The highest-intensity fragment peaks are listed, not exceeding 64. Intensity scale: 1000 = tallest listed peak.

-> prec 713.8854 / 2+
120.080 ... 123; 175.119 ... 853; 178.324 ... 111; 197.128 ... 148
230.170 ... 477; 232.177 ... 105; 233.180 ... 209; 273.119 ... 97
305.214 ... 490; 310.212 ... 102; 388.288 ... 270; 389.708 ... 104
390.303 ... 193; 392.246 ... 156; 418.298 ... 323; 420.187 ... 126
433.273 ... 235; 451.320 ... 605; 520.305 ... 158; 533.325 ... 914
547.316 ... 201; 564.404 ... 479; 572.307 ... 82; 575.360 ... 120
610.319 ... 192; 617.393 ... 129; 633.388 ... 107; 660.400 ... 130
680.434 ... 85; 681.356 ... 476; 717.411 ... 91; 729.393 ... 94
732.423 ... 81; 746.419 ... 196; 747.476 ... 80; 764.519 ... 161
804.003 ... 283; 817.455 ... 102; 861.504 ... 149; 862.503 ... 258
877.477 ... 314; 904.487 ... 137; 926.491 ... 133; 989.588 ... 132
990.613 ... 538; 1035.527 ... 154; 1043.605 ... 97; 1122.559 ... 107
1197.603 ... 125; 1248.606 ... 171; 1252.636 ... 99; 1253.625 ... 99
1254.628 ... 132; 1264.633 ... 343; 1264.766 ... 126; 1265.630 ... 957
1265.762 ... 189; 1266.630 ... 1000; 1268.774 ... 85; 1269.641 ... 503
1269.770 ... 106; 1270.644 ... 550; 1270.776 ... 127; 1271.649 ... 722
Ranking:
1. [TMTpro]-SMSAPVIFDR, probability 99%
Precursor mass error: -3.4 ppm | Share of listed intensity explained: 22% | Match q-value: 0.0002 | Protein match: Sorting nexin-2 (SNX2, O60749) | Location: 117-126
Peak labels: 120.080 imm. F, 175.119 y1, 273.119 y2-NH3, 305.214 tag ion, 392.246 b1, 420.187 y3-NH3, 610.319 b3, 681.356 b4, 729.393 y6-NH3, 746.419 y6, 817.455 y7, 877.477 b6, 904.487 y8, 1035.527 y9

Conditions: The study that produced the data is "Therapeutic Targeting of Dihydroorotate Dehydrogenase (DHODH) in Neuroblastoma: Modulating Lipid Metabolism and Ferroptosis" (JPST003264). Origin (species): Homo sapiens. Recorded for this sample: strain: SK-N-BE(2)C; material: cells; medium: DMEM with 10% fetal bovine serum; mixed conditions: Regorafenib vs DMSO vehicle, DHODH shRNA knockdown vs LacZ control; fraction: fraction 7. The proteins had been digested by trypsin. MS/MS on Orbitrap Fusion Lumos, fragmentation by HCD.